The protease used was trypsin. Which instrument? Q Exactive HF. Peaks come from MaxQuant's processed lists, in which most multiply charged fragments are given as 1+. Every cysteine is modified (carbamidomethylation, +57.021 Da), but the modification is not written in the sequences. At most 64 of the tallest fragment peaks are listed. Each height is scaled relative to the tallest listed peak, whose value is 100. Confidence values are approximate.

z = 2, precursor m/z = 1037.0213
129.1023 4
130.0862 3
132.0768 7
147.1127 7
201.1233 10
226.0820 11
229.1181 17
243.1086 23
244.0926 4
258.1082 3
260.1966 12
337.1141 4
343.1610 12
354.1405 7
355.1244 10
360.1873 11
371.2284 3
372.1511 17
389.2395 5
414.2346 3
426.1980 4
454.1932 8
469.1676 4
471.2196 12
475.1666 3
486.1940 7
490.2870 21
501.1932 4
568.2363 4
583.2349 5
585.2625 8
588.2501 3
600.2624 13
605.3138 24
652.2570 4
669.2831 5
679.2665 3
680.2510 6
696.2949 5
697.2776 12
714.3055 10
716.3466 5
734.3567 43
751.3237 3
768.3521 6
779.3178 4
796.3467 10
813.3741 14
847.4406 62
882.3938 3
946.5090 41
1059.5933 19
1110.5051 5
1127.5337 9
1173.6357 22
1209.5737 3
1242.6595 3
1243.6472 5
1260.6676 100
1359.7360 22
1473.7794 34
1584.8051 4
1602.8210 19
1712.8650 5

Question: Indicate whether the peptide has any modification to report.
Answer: Modifications to report: none.

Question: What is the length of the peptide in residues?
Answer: Peptide length = 18 residues.

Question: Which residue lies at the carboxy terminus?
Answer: Residue: lysine (K).

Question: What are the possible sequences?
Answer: VENQENVSNLVIEDTELK (99%)

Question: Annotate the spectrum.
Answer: 129.1023 -> y1-H2O | 130.0862 -> y1-NH3 | 147.1127 -> y1 | 201.1233 -> a2 | 226.0820 -> internal-EN-H2O | 229.1181 -> b2 | 243.1086 -> internal-NQ | 244.0926 -> internal-EN | 258.1082 -> internal-QE | 260.1966 -> y2 | 343.1610 -> b3 | 354.1405 -> internal-ENQ-H2O | 371.2284 -> y3-H2O | 372.1511 -> internal-ENQ | 389.2395 -> y3 | 414.2346 -> internal-VSNL | 454.1932 -> b4-NH3 | 471.2196 -> b4 | 475.1666 -> internal-EDTE | 486.1940 -> internal-NQEN | 490.2870 -> y4 | 501.1932 -> internal-ENQE | 583.2349 -> b5-NH3 | 600.2624 -> b5 | 605.3138 -> y5 | 696.2949 -> b6-H2O | 697.2776 -> b6-NH3 | 714.3055 -> b6 | 716.3466 -> y6-H2O | 734.3567 -> y6 | 796.3467 -> b7-NH3 | 813.3741 -> b7 | 847.4406 -> y7 | 882.3938 -> b8-H2O | 946.5090 -> y8 | 1059.5933 -> y9 | 1110.5051 -> b10-NH3 | 1127.5337 -> b10 | 1173.6357 -> y10 | 1209.5737 -> b11-NH3 | 1242.6595 -> y11-H2O | 1243.6472 -> y11-NH3 | 1260.6676 -> y11 | 1359.7360 -> y12 | 1473.7794 -> y13 | 1584.8051 -> y14-H2O | 1602.8210 -> y14 | 1712.8650 -> y15-H2O

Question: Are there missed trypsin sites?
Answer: None were missed.

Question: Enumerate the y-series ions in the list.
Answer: y1, y2, y3, y4, y5, y6, y7, y8, y9, y10, y11, y12, y13 and y14.

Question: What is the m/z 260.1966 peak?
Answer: m/z 260.1966 = y2; the last 2 residues (LK), charge 1+.

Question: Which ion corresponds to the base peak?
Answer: The identity of the m/z 1260.6676 peak is y11: the last 11 residues (SNLVIEDTELK), charge 1+.